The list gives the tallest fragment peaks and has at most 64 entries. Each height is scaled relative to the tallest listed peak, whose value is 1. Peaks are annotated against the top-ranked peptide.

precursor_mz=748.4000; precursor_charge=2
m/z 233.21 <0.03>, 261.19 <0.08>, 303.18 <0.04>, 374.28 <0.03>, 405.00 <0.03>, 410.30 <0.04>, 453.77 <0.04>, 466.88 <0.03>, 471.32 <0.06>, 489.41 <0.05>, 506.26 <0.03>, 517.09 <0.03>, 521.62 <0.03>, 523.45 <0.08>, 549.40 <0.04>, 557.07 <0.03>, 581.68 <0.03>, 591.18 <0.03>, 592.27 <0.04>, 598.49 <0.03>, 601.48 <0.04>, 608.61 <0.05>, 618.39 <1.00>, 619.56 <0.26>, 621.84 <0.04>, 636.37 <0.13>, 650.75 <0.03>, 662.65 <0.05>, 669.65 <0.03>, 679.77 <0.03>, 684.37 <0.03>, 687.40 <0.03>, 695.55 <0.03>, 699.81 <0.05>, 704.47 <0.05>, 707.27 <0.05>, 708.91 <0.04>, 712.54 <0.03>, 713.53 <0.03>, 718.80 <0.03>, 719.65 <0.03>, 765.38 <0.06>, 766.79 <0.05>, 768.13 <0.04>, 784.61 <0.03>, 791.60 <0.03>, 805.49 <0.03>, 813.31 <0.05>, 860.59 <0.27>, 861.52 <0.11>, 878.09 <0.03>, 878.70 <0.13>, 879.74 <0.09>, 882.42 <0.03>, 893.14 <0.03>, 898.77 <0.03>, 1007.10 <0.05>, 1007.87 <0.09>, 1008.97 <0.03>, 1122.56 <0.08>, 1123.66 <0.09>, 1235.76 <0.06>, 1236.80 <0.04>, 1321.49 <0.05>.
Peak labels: 233.21 -> a2; 261.19 -> b2; 303.18 -> y2; 471.32 -> b4-H2O; 489.41 -> b4; 618.39 -> y5; 619.56 -> y5 isotope; 636.37 -> b5; 860.59 -> y7; 861.52 -> y7 isotope; 878.70 -> b7; 879.74 -> b7 isotope; 1007.87 -> y8; 1008.97 -> y8 isotope; 1122.56 -> y9 or b9; 1235.76 -> y10; 1236.80 -> y10 isotope
Best candidate: FLIDFLEPFAQR
Estimated confidence: very strong
Not ruled out: none found
Mods: none; Formula: C73H106N16O18; Calculated mass: 1494.7871 Da; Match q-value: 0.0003; Neutral mass: 1494.785 Da; Stretches of unproven order: F1-L2, I3-D4, L6-E7, P8-A10, Q11-R12

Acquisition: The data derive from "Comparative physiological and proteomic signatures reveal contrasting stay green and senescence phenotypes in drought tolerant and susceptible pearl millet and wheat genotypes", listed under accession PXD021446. Organisms in this study: Triticum aestivum and [Pennisetum] glaucum subsp. monodii. Conditions of this sample: extract: total protein, SDS-PAGE pre-fractionated, in-gel tryptic digest. The proteins underwent trypsin digestion. Instrument and fragmentation method: LTQ Orbitrap Elite, CID. Fragment m/z values are accurate only to about 0.5.